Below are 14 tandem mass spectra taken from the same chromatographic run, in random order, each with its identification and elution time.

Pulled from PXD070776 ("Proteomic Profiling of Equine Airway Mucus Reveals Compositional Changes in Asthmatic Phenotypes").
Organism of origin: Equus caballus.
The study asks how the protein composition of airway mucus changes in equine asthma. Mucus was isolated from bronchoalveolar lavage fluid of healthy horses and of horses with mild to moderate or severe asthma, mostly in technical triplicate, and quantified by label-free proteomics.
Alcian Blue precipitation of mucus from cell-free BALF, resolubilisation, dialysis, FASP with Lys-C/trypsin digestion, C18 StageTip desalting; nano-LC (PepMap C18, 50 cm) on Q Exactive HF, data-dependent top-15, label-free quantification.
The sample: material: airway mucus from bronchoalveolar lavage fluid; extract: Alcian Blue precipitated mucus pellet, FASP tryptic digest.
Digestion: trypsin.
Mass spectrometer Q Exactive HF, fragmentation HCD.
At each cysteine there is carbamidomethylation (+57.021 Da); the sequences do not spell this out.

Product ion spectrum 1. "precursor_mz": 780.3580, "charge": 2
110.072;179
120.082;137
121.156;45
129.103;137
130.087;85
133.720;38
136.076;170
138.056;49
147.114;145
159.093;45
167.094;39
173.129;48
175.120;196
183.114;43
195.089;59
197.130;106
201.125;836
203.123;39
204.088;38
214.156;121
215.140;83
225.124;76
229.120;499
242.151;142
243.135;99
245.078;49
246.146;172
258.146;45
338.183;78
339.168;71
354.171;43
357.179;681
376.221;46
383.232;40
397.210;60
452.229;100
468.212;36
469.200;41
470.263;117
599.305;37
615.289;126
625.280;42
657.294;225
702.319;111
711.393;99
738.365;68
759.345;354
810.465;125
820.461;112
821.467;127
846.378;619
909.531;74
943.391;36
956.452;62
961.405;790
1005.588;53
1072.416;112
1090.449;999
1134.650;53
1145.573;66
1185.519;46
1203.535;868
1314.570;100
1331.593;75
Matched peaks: y1 (175.120); y2 (338.183); y3 (452.229); y4 (615.289); y5 (702.319); y6 (759.345); y7 (846.378); y8 (961.405); y9 (1090.449); y10 (1203.535); y11 (1331.593); b2 (229.120); b3 (357.179); b4 (470.263); b5 (599.305); y8-H2O (943.391); y10-H2O (1185.519); y11-NH3 (1314.570); y11-H2O 2+ (657.294); b3-H2O (339.168); a2 (201.125); LQ-CO internal (214.156); LE-CO internal (215.140); LE-H2O internal (225.124); LQ internal (242.151); LE internal (243.135); ED internal (245.078); immonium Y (136.076)
Proposed sequence: DLQLEDSGSYNYR
How sure: high
Competing matches: nothing close
Elution time: 28.6 minutes

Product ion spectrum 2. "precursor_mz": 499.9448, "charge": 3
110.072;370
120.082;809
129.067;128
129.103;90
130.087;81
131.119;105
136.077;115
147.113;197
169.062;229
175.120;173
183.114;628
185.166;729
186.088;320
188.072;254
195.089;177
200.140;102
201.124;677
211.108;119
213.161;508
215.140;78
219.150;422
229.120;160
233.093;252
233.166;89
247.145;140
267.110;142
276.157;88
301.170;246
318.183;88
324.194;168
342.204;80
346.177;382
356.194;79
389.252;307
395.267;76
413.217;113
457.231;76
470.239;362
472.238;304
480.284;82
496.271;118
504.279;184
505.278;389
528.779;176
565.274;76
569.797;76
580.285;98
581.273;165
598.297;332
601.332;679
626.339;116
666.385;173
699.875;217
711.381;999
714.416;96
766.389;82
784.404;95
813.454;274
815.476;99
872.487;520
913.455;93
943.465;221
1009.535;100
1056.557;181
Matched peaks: y1 (175.120); y3 (389.252); y4 (504.279); y5 (601.332); y5 2+ (301.170); y6 (714.416); y7 (815.476); y8 (872.487); y9 (1009.535); y9 2+ (505.278); y10 2+ (569.797); y12 2+ (699.875); b2 (247.145); b5 (626.339); b7 (784.404); y9-H2O 2+ (496.271); b7-H2O (766.389); a2 (219.150); immonium H (110.072); immonium F (120.082)
Proposed sequence: VFLEHGTLPDTLR
How sure: high
Competing matches: nothing close
Elution time: 28.8 minutes

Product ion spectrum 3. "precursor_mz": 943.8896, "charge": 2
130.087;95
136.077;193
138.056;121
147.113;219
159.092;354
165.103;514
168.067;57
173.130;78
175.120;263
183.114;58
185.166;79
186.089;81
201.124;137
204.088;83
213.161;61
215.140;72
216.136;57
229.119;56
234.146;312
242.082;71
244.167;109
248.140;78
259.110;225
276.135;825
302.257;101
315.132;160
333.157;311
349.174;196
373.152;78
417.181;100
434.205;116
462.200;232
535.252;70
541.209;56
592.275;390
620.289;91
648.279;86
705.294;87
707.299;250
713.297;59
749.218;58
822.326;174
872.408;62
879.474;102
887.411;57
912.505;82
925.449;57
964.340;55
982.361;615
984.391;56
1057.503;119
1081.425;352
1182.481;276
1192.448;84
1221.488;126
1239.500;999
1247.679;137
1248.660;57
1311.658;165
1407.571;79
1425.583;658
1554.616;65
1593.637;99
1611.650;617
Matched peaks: y1 (147.113); y2 (234.146); y3 (349.174); y4 (535.252); y5 (592.275); y6 (707.299); y7 (822.326); y8 (982.361); y9 (1081.425); y9 2+ (541.209); y10 (1182.481); y11 (1239.500); y12 (1425.583); y12 2+ (713.297); y13 (1554.616); y14 (1611.650); b2 (276.135); b3 (333.157); b4 (462.200); b5 (648.279); b6 (705.294); y1-NH3 (130.087); y2-H2O (216.136); y8-H2O (964.340); y11-H2O (1221.488); y12-H2O (1407.571); y14-H2O (1593.637); b2-NH3 (259.110); b8-H2O (887.411); a2 (248.140); a4 (434.205); a5 (620.289); TV-CO internal (173.130); TV-H2O internal (183.114); QG internal (186.089); TV internal (201.124); QGE internal (315.132); GEW internal (373.152); immonium W (159.092)
Proposed sequence: FQGEWGTVCDDGWDSK
How sure: high
Competing matches: nothing close
Elution time: 33.0 minutes

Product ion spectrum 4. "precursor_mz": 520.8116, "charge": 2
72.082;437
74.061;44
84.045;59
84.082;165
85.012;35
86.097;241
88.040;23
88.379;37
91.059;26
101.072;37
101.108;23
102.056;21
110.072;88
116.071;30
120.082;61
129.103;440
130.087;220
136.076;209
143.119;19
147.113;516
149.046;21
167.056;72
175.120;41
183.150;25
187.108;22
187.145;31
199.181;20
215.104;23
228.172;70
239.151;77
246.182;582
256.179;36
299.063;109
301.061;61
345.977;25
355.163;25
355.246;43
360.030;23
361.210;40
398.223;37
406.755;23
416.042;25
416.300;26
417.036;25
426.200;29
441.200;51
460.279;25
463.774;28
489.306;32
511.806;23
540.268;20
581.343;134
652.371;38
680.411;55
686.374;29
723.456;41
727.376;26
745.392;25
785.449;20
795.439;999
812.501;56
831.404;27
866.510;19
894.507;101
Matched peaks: y1 (147.113); y2 (246.182); y3 (361.210); y4 (460.279); y6 (686.374); y7 (785.449); b2 (256.179); b3 (355.246); b5 (581.343); b6 (680.411); b7 (795.439); b7 2+ (398.223); b8 (894.507); y1-H2O (129.103); y1-NH3 (130.087); y2-H2O (228.172); b2-NH3 (239.151); a8 (866.510); precursor-H2O 2+ (511.806); VD-CO internal (187.108); VD internal (215.104); PEVD internal (441.200); PEVDV internal (540.268); immonium V (72.082); immonium E-H2O (84.045); immonium K-NH3 (84.082); immonium D (88.040); immonium K (101.108); immonium E (102.056)
Proposed sequence: VRVPEVDVK
How sure: high
Competing matches: nothing close
Elution time: 21.5 minutes

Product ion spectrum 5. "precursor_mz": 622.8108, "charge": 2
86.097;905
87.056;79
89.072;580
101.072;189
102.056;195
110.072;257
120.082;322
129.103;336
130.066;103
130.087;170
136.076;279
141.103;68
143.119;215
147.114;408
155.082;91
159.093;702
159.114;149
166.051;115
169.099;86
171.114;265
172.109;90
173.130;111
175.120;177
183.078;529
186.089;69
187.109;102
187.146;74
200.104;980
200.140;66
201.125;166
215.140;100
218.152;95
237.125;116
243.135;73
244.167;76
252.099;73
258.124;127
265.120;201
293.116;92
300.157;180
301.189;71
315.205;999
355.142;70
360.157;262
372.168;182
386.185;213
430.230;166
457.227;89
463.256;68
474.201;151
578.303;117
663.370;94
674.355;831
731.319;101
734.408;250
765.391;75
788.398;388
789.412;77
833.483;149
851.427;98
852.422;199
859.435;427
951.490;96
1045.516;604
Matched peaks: y1 (147.114); y2 (218.152); y3 (315.205); y4 (430.230); y6 (674.355); y7 (788.398); y8 (859.435); y9 (1045.516); b2 (200.104); b3 (386.185); b4 (457.227); y1-H2O (129.103); y1-NH3 (130.087); y2-H2O (200.140); y2-NH3 (201.125); b2-NH3 (183.078); a2 (172.109); PA-CO internal (141.103); PA internal (169.099); AN internal (186.089); WA internal (258.124); PFD internal (360.157); WAN internal (372.168); NPFD internal (474.201); immonium N (87.056); immonium Q (101.072); immonium F (120.082); immonium W (159.093)
Proposed sequence: AQWANPFDPAK
How sure: high
Competing matches: nothing close
Elution time: 31.5 minutes

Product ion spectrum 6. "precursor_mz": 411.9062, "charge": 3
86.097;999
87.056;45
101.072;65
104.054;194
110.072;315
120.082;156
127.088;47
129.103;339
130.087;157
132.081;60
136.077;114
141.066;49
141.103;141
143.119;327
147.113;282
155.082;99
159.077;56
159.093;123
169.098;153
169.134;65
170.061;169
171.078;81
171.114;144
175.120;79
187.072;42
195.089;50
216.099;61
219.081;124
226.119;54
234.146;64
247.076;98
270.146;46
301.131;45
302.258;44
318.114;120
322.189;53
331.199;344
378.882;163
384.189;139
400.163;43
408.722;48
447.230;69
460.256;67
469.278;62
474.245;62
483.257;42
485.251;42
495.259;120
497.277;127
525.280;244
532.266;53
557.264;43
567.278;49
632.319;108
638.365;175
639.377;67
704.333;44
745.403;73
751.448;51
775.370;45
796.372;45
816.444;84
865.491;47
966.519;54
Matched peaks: y1 (147.113); y2 (234.146); y3 (331.199); y5 (525.280); y6 (638.365); y7 (751.448); y8 (865.491); y11 3+ (378.882); b5 (483.257); y1-H2O (129.103); y1-NH3 (130.087); y4-NH3 2+ (226.119); a2 (169.134); PAT internal (270.146); PATN internal (384.189); PATNI internal (497.277); immonium L/I (86.097); immonium N (87.056); immonium H (110.072)
Proposed sequence: VPATNILGHPSK
How sure: high
Competing matches: nothing close
Another precursor seems to contribute: VADMALHYANK [z=3] - b2 (171.114); y4 (495.259); y5 (632.319); y6 (745.403); y7 (816.444)
Elution time: 20.8 minutes

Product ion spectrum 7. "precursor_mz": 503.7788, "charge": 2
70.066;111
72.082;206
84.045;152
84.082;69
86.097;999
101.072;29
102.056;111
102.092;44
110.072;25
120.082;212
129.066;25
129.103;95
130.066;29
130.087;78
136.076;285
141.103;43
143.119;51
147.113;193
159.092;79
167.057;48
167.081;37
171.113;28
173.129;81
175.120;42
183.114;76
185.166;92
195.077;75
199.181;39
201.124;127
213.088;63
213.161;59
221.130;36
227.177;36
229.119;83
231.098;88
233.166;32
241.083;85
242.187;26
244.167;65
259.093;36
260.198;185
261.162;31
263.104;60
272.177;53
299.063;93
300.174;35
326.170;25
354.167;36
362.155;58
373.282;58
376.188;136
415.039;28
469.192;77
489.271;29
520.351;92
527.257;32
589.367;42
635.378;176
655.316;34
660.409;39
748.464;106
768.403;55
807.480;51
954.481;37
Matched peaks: y1 (147.113); y2 (260.198); y3 (373.282); y4 (520.351); y5 (635.378); y6 (748.464); b2 (259.093); y1-H2O (129.103); y1-NH3 (130.087); y2-H2O (242.187); b2-H2O (241.083); b3-H2O (354.167); b4-H2O (469.192); a1 (102.056); a2 (231.098); IL-CO internal (199.181); LD-CO internal (201.124); IL internal (227.177); LD internal (229.119); FI-CO internal (233.166); FI internal (261.162); DF internal (263.104); LDF internal (376.188); LDFI internal (489.271); immonium E-H2O (84.045); immonium K-NH3 (84.082); immonium L/I (86.097); immonium F (120.082)
Proposed sequence: EELDFILK
How sure: high
Competing matches: nothing close
Elution time: 36.7 minutes

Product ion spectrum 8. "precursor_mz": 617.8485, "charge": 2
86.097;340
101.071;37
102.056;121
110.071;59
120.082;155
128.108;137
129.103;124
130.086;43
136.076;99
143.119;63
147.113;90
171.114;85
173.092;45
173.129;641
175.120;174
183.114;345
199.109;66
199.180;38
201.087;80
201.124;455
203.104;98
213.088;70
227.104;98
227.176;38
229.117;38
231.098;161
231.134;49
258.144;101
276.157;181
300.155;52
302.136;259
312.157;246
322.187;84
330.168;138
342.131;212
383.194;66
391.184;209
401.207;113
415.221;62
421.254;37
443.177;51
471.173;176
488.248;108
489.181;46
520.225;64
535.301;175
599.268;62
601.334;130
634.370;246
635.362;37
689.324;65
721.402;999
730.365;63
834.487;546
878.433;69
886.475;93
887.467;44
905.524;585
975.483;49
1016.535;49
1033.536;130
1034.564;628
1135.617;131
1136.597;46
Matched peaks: y1 (175.120); y2 (322.187); y3 (421.254); y4 (535.301); y5 (634.370); y6 (721.402); y7 (834.487); y8 (905.524); y9 (1034.564); y10 (1135.617); b2 (201.124); b3 (330.168); b4 (401.207); b2-H2O (183.114); b3-H2O (312.157); b4-H2O (383.194); a2 (173.129); EA-CO internal (173.092); EA internal (201.087); TE-CO internal (203.104); TE-H2O internal (213.088); TE internal (231.098); TEA internal (302.136); TEAL internal (415.221); immonium L/I (86.097); immonium E (102.056); immonium F (120.082)
Proposed sequence: VTEALSVNVFR
How sure: high
Competing matches: nothing close
Elution time: 32.3 minutes

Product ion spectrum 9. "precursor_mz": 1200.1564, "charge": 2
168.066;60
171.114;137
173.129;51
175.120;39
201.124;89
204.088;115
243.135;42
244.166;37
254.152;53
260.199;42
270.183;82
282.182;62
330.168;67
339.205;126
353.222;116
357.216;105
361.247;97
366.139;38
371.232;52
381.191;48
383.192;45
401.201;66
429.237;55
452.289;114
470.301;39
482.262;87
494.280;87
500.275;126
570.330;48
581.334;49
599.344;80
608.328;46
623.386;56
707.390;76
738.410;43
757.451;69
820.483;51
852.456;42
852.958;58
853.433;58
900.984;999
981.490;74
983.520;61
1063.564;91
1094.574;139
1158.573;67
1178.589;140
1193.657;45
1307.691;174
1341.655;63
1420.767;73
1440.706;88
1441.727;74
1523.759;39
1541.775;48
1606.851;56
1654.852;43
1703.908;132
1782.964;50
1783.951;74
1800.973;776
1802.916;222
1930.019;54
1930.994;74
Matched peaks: y2 (260.199); y3 (361.247); y5 (623.386); y6 (738.410); y7 (853.433); y8 (981.490); y9 (1094.574); y10 (1193.657); y11 (1307.691); y12 (1420.767); y13 (1606.851); y14 (1703.908); y14 2+ (852.456); y15 (1800.973); y15 2+ (900.984); y16 (1930.019); b2 (171.114); b3 (270.183); b4 (357.216); b5 (470.301); b6 (599.344); y15-H2O (1782.964); y15-NH3 (1783.951); b4-H2O (339.205); b5-H2O (452.289); b6-H2O (581.334); SL-CO internal (173.129); SL internal (201.124); LE internal (243.135); SLE internal (330.168); VSLE internal (429.237); PPWI internal (494.280); PPWINV internal (707.390); y14 2+ isotope (852.958)
Proposed sequence: AVVSLEPPWINVLQDDYVTLK
How sure: high
Competing matches: nothing close
Elution time: 46.8 minutes

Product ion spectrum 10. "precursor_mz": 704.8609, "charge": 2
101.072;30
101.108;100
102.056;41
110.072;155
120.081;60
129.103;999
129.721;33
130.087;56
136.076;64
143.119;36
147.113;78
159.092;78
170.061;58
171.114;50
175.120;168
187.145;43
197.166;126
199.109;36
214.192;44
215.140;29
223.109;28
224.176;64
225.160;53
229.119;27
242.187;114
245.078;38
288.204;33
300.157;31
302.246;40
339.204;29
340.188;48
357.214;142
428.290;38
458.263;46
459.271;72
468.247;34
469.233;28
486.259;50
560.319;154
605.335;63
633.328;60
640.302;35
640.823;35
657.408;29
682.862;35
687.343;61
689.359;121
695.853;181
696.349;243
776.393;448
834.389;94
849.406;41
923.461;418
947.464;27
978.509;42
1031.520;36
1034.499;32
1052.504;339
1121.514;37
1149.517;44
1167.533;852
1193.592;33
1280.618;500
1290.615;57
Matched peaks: y1 (175.120); y2 (288.204); y4 (459.271); y5 (560.319); y6 (689.359); y7 (776.393); y8 (923.461); y9 (1052.504); y10 (1167.533); y11 (1280.618); b2 (242.187); b3 (357.214); b4 (486.259); b5 (633.328); b7 (849.406); b10 (1121.514); y9-H2O (1034.499); y10-H2O (1149.517); b2-H2O (224.176); b2-NH3 (225.160); b3-H2O (339.204); b3-NH3 (340.188); b4-H2O (468.247); b4-NH3 (469.233); a1 (101.108); a2 (214.192); a4 (458.263); a5 (605.335); precursor-H2O 2+ (695.853); precursor-NH3 2+ (696.349); LD internal (229.119); DE internal (245.078); immonium E (102.056); immonium F (120.081)
Proposed sequence: KLDEFSETGNIR
How sure: high
Competing matches: nothing close
Elution time: 21.9 minutes

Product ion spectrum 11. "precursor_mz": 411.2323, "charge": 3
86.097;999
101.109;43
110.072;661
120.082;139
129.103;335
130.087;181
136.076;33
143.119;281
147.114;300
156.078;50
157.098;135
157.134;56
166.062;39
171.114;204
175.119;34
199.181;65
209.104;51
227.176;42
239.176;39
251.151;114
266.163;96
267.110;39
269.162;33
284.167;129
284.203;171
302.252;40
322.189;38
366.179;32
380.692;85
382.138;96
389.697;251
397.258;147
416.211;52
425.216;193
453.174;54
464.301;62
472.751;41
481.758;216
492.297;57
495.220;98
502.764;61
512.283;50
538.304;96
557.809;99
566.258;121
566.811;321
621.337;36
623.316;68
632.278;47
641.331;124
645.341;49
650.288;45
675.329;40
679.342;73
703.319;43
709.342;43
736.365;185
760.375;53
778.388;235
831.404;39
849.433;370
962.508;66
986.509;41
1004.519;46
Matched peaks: y1 (147.114); y3 (397.258); y4 (512.283); y5 (641.331); y6 (778.388); y6 2+ (389.697); y7 (849.433); y7 2+ (425.216); y8 (962.508); y8 2+ (481.758); y9 2+ (538.304); y10 2+ (566.811); b2 (157.098); y1-NH3 (130.087); y2-H2O (266.163); y5-H2O (623.316); y6-H2O (760.375); y6-H2O 2+ (380.692); y7-H2O 2+ (416.211); y8-H2O 2+ (472.751); y10-H2O 2+ (557.809); a2 (129.103); GL-CO internal (143.119); GL internal (171.114); LL-CO internal (199.181); AH internal (209.104); LL internal (227.176); IH internal (251.151); HE internal (267.110); LAH internal (322.189); DIH internal (366.179); HED internal (382.138); AHED internal (453.174); HEDI internal (495.220); immonium L/I (86.097); immonium K (101.109); immonium H (110.072)
Proposed sequence: VGLLAHEDIHK
How sure: high
Competing matches: nothing close
Elution time: 19.6 minutes

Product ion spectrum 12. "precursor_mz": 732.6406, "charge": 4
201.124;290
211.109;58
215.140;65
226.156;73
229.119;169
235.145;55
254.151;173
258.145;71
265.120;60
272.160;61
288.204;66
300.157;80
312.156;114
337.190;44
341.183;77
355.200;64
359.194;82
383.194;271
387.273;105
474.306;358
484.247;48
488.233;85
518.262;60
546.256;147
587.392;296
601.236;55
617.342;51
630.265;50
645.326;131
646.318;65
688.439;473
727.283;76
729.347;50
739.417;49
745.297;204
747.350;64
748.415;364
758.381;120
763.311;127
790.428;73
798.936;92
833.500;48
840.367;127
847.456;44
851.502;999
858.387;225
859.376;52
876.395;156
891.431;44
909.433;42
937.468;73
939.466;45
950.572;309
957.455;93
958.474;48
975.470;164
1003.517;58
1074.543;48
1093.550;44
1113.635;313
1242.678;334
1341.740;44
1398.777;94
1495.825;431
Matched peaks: y2 (288.204); y3 (387.273); y4 (474.306); y5 (587.392); y6 (688.439); y7 (851.502); y8 (950.572); y9 (1113.635); y10 (1242.678); y11 (1341.740); y12 (1398.777); y13 (1495.825); y13 2+ (748.415); y14 2+ (798.936); b2 (229.119); b8 (763.311); b9 (876.395); b10 (975.470); b11 (1074.543); y13-H2O 2+ (739.417); y14-NH3 2+ (790.428); b2-H2O (211.109); b3-H2O (312.156); b8-H2O (745.297); b9-H2O (858.387); b10-H2O (957.455); a2 (201.124); LT internal (215.140); PGV internal (254.151); GSI internal (258.145); YT internal (265.120); GLT internal (272.160); TPGV internal (355.200); SGLT internal (359.194); PGVE internal (383.194); PGVEY internal (546.256); PGVEYV internal (645.326)
Proposed sequence: EVTSDSGSIVVSGLTPGVEYVYTISVLR
How sure: high
Competing matches: nothing close
Elution time: 46.6 minutes

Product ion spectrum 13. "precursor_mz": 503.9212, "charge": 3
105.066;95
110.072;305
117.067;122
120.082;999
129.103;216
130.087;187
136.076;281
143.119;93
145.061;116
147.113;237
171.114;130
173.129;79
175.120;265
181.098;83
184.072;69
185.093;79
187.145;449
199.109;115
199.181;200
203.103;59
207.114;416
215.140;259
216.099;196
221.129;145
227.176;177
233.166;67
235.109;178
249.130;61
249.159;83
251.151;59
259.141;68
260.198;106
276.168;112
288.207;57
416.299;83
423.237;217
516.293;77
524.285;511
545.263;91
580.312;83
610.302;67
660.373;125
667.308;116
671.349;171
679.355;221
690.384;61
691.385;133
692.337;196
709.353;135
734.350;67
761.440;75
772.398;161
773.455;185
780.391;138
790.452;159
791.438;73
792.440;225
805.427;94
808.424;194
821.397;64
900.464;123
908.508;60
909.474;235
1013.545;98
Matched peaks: y1 (175.120); y2 (276.168); y3 (423.237); y4 (524.285); y5 (671.349); y6 (772.398); y7 (900.464); y8 (1013.545); b2 (145.061); b6 (610.302); y2-NH3 (259.141); b8-H2O (821.397); a2 (117.067); immonium H (110.072); immonium F (120.082)
Proposed sequence: GSNTHLQTFTFTR
How sure: high
Competing matches: nothing close
Elution time: 24.1 minutes

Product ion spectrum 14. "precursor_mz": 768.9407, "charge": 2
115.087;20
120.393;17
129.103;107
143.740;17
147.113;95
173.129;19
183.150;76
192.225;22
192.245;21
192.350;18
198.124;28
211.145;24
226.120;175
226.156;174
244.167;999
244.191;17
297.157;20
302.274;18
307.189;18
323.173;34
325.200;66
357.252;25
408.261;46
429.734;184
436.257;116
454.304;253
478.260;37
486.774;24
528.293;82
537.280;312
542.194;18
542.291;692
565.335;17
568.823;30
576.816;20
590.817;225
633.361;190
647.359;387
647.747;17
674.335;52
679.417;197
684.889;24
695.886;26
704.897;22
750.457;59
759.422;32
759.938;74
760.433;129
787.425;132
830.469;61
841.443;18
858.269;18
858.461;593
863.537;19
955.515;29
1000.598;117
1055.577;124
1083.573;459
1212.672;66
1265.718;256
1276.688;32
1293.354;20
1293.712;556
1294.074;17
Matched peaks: y1 (147.113); y2 (244.167); y3 (357.252); y4 (454.304); y6 (679.417); y7 (750.457); y8 (863.537); y9 (1000.598); y11 (1212.672); y12 2+ (684.889); b3 (325.200); b5 (537.280); b6 (674.335); b7 (787.425); b8 (858.461); b8 2+ (429.734); b9 (955.515); b9 2+ (478.260); b10 (1083.573); b10 2+ (542.291); b11 2+ (590.817); b12 (1293.712); b12 2+ (647.359); b13 2+ (695.886); y1-H2O (129.103); y2-H2O (226.156); y5-NH3 (565.335); b3-H2O (307.189); b8-NH3 (841.443); b12-NH3 (1276.688); a8 (830.469); a10 (1055.577); a12 (1265.718); precursor-H2O 2+ (759.938); precursor-NH3 2+ (760.433); PL-CO internal (183.150); PQ-CO internal (198.124); PL internal (211.145); PQ internal (226.120); APQ internal (297.157); PQP internal (323.173); PQPL internal (436.257)
Proposed sequence: APRPDHLAPQPLPK
How sure: high
Competing matches: nothing close
Elution time: 20.2 minutes